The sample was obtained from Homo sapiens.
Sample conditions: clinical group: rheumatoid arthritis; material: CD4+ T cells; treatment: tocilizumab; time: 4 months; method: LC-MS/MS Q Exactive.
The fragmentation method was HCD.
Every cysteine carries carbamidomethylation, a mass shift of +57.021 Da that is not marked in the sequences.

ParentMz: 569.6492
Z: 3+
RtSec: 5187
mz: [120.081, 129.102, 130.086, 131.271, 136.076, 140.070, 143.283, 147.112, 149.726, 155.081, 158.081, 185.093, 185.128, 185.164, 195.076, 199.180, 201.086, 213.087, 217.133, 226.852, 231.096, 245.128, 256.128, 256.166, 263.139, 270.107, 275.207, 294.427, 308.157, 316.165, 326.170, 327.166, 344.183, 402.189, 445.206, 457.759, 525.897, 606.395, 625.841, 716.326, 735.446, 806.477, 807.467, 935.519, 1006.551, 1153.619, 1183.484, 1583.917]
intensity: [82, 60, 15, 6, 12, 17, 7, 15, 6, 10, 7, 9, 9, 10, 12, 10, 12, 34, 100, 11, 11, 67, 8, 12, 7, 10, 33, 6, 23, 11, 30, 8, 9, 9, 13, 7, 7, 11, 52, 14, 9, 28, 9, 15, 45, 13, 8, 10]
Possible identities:
1. ETLLPFAEAEAFLKK - 99%
Mods: none; Formula: C81H127N17O23; Matched intensity: 72%; Backbone bonds with an ion: 11 of 14; Protein match: MAP7 domain-containing protein 1 (MAP7D1, Q3KQU3); Protein positions: 815-829; Organism: Homo sapiens
Fragment ions: 120.08: Imm-F, 129.10: y1-18, 130.09: y1-17, 147.11: y1, 201.09: int. AE, 213.09: b2-18, 217.13: int. PF-28, 231.10: b2, 245.13: int. PF, 275.21: y2, 316.17: int. PFA, 326.17: b3-18, 344.18: b3, 445.21: int. PFAE, 606.40: y5, 625.84: y11^2+, 735.45: y6, 806.48: y7, 935.52: y8, 1006.55: y9, 1153.62: y10